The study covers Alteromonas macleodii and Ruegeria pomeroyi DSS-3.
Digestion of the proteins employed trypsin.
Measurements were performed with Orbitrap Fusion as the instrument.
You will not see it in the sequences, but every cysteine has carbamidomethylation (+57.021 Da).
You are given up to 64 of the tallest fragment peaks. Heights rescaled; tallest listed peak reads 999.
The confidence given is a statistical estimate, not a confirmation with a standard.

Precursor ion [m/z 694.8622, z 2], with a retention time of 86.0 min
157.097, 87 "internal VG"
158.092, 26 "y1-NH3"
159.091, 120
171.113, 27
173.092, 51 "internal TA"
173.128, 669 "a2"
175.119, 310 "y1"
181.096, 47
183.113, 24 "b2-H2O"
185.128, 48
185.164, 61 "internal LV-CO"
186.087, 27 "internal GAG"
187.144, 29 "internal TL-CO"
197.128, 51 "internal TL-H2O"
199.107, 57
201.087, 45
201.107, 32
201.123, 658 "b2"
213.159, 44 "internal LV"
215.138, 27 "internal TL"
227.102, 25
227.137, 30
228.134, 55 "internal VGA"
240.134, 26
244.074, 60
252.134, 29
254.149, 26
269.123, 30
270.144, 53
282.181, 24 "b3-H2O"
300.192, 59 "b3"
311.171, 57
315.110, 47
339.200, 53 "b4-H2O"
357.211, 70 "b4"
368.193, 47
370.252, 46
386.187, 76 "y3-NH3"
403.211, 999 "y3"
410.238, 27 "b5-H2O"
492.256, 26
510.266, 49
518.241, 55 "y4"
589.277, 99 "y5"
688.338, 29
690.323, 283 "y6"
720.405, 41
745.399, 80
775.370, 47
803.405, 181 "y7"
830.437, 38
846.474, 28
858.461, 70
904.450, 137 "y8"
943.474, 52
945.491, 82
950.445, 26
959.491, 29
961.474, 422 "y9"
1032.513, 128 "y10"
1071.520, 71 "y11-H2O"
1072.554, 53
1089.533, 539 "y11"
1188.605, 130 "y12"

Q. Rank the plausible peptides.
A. SLVGAGTLTADPMR
Certainty: 99%

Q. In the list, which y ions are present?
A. y1, y3, y4, y5, y6, y7, y8, y9, y10, y11 and y12.

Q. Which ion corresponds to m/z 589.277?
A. m/z 589.277 = y5; the last 5 residues (ADPMR), charge 1+.